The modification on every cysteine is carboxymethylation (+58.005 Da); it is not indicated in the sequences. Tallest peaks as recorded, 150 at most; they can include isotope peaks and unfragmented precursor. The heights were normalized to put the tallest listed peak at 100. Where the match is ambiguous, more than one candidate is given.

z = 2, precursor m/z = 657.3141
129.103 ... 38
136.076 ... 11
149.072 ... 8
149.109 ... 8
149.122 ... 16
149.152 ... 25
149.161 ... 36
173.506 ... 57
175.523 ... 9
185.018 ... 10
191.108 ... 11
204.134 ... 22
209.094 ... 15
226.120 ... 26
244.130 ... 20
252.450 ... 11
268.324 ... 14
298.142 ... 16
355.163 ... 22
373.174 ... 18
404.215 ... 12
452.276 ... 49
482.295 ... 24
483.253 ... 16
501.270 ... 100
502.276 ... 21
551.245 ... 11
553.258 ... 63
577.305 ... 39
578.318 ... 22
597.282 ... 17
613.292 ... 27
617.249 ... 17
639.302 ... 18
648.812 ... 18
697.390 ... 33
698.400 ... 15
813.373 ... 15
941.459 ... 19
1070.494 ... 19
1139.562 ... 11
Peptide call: DKEDEPVPAEGK
Assignment confidence: confident, 99%
Modifications: none; Theoretical neutral mass: 1312.6147 Da; Bonds covered: 6 of 11; Protein: MYH6_7 (MEDL_36678, A0A8S3SV11); Position in protein: 243-254; Protein's organism: Mytilus edulis
Annotation: 501.270: y5, 129.103: y1-H2O, 697.390: y7, 226.120: b2-H2O, 355.163: b3-H2O, 204.134: y2, 502.276: y5 13C, 244.130: b2, 1070.494: y10, 941.459: y9, 373.174: b3, 648.812: precursor-NH3(2+), 617.249: b5, 483.253: y5-H2O, 298.142: internal-PAE, 698.400: y7 13C, 813.373: b7, 404.215: y4

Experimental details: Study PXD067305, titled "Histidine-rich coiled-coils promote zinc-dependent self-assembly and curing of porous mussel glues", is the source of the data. The sample under study is from Mytilus edulis. Digestion protease: trypsin. Source instrument: Orbitrap Fusion.